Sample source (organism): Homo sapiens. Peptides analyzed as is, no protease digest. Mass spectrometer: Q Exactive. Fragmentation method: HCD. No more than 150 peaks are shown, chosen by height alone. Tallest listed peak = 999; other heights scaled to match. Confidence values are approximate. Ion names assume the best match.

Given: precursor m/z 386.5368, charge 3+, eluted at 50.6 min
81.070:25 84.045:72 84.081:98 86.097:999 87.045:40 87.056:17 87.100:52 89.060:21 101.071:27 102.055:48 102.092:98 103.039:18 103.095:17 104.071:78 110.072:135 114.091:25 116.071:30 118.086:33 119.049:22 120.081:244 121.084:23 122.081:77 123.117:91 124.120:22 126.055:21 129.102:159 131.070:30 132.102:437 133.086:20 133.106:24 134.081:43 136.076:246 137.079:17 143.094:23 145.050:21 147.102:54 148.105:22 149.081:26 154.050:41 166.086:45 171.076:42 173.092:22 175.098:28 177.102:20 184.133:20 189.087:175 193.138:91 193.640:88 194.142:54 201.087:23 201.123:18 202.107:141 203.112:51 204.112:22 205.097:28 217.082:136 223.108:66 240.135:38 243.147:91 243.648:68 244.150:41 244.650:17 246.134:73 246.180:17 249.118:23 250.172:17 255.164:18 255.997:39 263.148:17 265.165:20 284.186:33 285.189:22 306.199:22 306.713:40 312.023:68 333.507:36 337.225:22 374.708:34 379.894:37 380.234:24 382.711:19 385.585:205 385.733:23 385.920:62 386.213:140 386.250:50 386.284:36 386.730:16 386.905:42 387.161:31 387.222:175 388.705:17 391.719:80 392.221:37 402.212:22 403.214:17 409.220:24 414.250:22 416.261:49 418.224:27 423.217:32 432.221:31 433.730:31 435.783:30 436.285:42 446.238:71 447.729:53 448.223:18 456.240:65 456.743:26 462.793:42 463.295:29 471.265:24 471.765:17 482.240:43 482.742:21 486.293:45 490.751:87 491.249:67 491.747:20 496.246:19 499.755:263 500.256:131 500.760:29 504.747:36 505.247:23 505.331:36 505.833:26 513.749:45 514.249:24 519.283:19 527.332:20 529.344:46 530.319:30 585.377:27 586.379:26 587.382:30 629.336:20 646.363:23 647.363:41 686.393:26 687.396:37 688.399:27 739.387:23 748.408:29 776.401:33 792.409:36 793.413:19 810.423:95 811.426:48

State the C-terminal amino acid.
Leucine or isoleucine [L/I].

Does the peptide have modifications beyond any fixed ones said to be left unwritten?
Negative.

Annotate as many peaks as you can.
132.102 y1 +L, 471.265 y8++, 217.082 b2 +SE, 629.336 b6, 776.401 b7 +F, 388.705 b7++, 432.221 b8++ +S, 513.749 b9++ +Y, 114.091 y1-H2O, 423.217 b8-H2O++, 504.747 b9-H2O++, 189.087 a2, 748.408 a7, 84.045 immonium E-H2O, 84.081 immonium K-NH3, 86.097 immonium L/I, 102.055 immonium E, 120.081 immonium F, 136.076 immonium Y, 87.100 immonium L/I isotope, 121.084 immonium F isotope, 133.106 y1 isotope, 137.079 immonium Y isotope, 471.765 y8++ isotope, 505.247 b9-H2O++ isotope, 514.249 b9++ isotope

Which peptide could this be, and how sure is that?
SEARKGFSYL
Assignment confidence: 98%

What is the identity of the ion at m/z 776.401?
The peak at m/z 776.401 is assigned to b7, which represents the first 7 residues (SEARKGF), charge 1+.

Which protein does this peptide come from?
Cytochrome b-c1 complex subunit Rieske, mitochondrial (UQCRFS1, P47985), residues 107 to 116.

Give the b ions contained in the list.
b2, b6, b7, b8 and b9.

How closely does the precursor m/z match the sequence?
The theoretical m/z is 386.5365, which gives an error of +0.8 ppm.